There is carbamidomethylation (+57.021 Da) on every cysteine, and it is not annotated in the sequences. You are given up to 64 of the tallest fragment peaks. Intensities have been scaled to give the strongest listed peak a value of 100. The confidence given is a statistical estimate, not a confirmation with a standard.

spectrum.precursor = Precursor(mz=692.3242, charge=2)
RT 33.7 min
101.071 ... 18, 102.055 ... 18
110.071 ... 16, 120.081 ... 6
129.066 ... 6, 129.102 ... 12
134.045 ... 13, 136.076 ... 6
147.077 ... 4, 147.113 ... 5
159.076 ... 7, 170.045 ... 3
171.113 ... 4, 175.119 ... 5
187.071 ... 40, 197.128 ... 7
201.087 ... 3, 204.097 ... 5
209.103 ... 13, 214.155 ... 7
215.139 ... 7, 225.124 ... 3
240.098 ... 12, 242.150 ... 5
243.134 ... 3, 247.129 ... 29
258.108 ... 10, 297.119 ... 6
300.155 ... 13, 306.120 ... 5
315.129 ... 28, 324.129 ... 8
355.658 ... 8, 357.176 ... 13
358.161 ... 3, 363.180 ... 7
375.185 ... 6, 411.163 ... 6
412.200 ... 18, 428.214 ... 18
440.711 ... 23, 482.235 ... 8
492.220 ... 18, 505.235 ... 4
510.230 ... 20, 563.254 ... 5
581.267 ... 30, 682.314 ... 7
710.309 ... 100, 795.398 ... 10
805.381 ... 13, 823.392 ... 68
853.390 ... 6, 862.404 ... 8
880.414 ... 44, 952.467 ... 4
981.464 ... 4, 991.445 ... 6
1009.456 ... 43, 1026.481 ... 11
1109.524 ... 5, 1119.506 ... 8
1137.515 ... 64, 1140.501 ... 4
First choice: HADSVAELGEQID
P(correct): 0.99
Theoretical neutral mass: 1382.6314 Da
Mass error: +1.8 ppm
Matched intensity: 90%
Bond coverage: 11 of 12
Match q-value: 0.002
Observed mass: 1382.634 Da
Cleavage: one end was not made by the enzyme
Order not fixed by the main ion series: H1-A2
Fragment matches: 710.309 is b7, 823.392 is b8, 1137.515 is b11, 880.414 is b9, 1009.456 is b10, 187.071 is AD internal, 581.267 is b6, 247.129 is y2, 315.129 is GEQ internal, 440.711 is b9^2+, 510.230 is b5, 101.071 is immonium Q, 412.200 is b8^2+, 428.214 is LGEQ internal, 102.055 is immonium E, 492.220 is b5-H2O, 110.071 is immonium H, 209.103 is b2, 134.045 is y1, 300.155 is VAE internal, 357.176 is y3-H2O, 805.381 is b8-H2O, 240.098 is EQ-H2O internal, 258.108 is EQ internal, 795.398 is a8, 1119.506 is b11-H2O, 355.658 is b7^2+, 324.129 is b3, 482.235 is a5, 862.404 is b9-H2O, 215.139 is EL-CO internal, 682.314 is a7, 214.155 is QI-CO internal, 159.076 is AD-CO internal, 991.445 is b10-H2O, 297.119 is GEQ-H2O internal, 411.163 is b4, 375.185 is y3, 306.120 is b3-H2O, 242.150 is QI internal, 563.254 is b6-H2O, 1109.524 is a11, 981.464 is a10, 171.113 is VA internal, 505.235 is b10^2+, 358.161 is y3-NH3, 243.134 is EL internal, 225.124 is EL-H2O internal, 201.087 is AE internal

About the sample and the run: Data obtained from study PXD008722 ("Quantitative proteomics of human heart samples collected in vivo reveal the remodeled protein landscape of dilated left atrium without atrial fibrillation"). The sample was sourced from Homo sapiens. The peptides come from proteins digested with trypsin. Acquired on Q Exactive with HCD.